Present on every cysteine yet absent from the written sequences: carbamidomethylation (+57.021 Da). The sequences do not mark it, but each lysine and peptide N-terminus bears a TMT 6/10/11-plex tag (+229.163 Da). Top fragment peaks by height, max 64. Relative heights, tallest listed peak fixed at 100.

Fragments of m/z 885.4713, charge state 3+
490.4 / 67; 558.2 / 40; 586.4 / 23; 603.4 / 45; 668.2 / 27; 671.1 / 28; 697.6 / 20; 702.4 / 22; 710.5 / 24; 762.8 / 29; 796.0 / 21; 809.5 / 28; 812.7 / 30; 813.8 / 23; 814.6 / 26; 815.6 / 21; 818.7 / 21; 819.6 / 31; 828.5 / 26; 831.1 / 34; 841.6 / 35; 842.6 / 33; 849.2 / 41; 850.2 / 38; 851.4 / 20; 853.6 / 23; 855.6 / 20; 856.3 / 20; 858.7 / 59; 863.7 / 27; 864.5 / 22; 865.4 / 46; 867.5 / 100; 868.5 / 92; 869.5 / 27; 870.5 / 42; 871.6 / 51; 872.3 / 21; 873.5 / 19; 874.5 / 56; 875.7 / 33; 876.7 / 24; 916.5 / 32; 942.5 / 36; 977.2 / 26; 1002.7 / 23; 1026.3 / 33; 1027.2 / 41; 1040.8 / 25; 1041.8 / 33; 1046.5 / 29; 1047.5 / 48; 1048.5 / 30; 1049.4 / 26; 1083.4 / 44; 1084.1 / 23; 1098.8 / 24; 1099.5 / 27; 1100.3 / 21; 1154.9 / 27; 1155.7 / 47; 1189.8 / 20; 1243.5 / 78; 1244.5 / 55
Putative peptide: TYCDFMPVPIALEGEVLNK (confidence 90%)
Elemental formula: C115[13C]8H194N24[15N]2O34S2
Monoisotopic mass: 2653.3901 Da
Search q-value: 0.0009
Precursor neutral mass: 2653.392 Da
Order not shown by the fragments: T1-F5, P7-V8, I10-A11, E13-E15, N18-K19
Peak identities: 490.4 is y2+, 586.4 is y3-NH3+, 603.4 is y3+, 671.1 is b9++, 697.6 is y11-H2O++, 702.4 is y4+, 762.8 is b11++, 819.6 is b12++, 916.5 is b5+, 977.2 is b15++, 1026.3 is b16++, 1047.5 is b6+, 1048.5 is b6+ isotope, 1083.4 is b17++, 1243.5 is b8+, 1244.5 is b8+ isotope

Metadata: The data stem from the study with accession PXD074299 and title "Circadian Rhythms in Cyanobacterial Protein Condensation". The sample material stems from Synechococcus elongatus PCC 7942 = FACHB-805. Sample details: strain: PCC 7942; time: dawn; extract: insoluble pellet fraction. Protease for the digest: trypsin. Instrument used: Orbitrap Fusion Lumos. Fragmentation used: CID. Fragment tolerance: 0.5 m/z.